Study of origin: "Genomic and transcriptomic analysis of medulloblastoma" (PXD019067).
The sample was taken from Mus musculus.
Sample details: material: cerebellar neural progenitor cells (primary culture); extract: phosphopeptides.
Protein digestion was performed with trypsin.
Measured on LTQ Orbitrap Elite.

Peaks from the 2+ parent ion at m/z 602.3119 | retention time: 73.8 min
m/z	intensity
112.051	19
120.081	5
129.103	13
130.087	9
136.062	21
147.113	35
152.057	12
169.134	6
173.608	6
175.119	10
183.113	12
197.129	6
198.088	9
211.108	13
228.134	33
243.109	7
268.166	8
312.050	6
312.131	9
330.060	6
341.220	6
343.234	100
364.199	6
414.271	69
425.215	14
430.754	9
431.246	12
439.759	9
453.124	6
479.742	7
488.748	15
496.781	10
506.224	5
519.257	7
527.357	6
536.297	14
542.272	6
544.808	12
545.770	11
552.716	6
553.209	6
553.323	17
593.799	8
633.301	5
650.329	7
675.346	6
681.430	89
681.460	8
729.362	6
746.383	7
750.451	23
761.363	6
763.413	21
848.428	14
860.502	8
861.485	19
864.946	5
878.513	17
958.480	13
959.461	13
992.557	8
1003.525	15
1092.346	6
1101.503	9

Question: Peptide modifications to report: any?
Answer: Yes. The peptide carries the following: phosphorylation on S4.

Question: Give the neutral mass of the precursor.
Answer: 1202.609 Da; that is (m/z − 1.00728) times 2.

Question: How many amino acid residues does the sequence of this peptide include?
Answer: 11 residues in total.

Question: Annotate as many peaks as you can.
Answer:
y1+ +K	147.11
y3+ +PV	343.23
y4+ +A	414.27
y5+ +L	527.36
y7+ +PG	681.43
y7++	341.22
y8+ +S[Phospho]	848.43
y9++ +Q	488.75
y10++ +N	545.77
b2+ +LN	228.13
y1-H2O+	129.10
y1-NH3+	130.09
y8-H3PO4+	750.45
y9-H3PO4+	878.51
y9-H2O+	958.48
y9-NH3+	959.46
y9-H3PO4++	439.76
y9-H2O++	479.74
y10-H3PO4+	992.56
y10-H3PO4++	496.78
b2-NH3+	211.11
b4-H3PO4+	425.22
b8-H3PO4+	763.41
precursor-H3PO4++	553.32
precursor-NH3++	593.80
int PV-CO	169.13
int PV	197.13
int NQ	243.11
int PGL	268.17

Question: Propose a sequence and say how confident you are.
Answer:
- LNQS[Phospho]PGLAPVK | 99%

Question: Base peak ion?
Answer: Ion y3+ is the peak at m/z 343.234: the last 3 residues (PVK), charge 1+.

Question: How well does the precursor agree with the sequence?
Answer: The calculated m/z is 602.3103, so the error is +2.7 ppm.